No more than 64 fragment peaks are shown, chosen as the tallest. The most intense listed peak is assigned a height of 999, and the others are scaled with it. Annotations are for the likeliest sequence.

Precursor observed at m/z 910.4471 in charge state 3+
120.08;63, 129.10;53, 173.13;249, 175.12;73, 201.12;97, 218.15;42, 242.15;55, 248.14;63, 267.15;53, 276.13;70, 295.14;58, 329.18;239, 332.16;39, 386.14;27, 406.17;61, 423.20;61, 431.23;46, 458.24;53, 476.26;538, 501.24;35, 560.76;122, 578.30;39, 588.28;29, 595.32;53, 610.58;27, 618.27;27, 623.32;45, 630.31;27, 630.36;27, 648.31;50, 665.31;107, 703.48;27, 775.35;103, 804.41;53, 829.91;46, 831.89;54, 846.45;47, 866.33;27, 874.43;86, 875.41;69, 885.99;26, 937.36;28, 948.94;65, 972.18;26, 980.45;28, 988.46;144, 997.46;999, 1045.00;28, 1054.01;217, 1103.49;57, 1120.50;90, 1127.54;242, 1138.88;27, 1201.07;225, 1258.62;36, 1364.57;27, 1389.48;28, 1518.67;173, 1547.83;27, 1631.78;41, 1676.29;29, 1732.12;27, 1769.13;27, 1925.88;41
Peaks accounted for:
175.12: y1+ +R
476.26: y4+ +GPF
648.31: y6+ +GD
804.41: y7+ +R
1120.50: y11+
560.76: y11++
618.27: y12++ +D
1364.57: y13+ +E
775.35: y15++ +GK
831.89: y16++ +L
875.41: y17++ +S
948.94: y18++ +F
997.46: y19++ +P
1054.01: y20++ +L
1201.07: y22++ +FF
201.12: b2+ +SL
329.18: b3+ +Q
623.32: b5+ +FF
1127.54: b21++
1103.49: y11-NH3+
988.46: y19-H2O++
1045.00: y20-H2O++
458.24: b4-H2O+
173.13: a2+
595.32: a5+
242.15: internal LQ
248.14: internal QF-CO
267.15: internal FF-CO
276.13: internal QF
295.14: internal FF
332.16: internal PFS
423.20: internal QFF
120.08: imm F
Proposed sequence: SLQFFLPFSLGKEDGSGDRGDGPFR - very strong
Modifications: none | Chemical formula: C123H181N33O38 | Intensity explained: 77% | Neutral mass: 2728.319 Da | Order taken from the database: S1-L2, G11-K12, G15-D18, G20-D21, G22-F24

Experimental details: Origin (species): Homo sapiens. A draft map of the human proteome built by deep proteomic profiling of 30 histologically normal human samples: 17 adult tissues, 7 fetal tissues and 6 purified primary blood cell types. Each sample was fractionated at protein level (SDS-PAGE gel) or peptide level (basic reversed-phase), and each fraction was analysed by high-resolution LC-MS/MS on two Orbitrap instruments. Experimental condition: clinical group: histologically normal; time: fetal; material: liver; extract: basic reversed-phase peptide fractionation; method: basic reversed-phase fractionation, LTQ Orbitrap Elite; fraction: 03. Fragmentation type: HCD.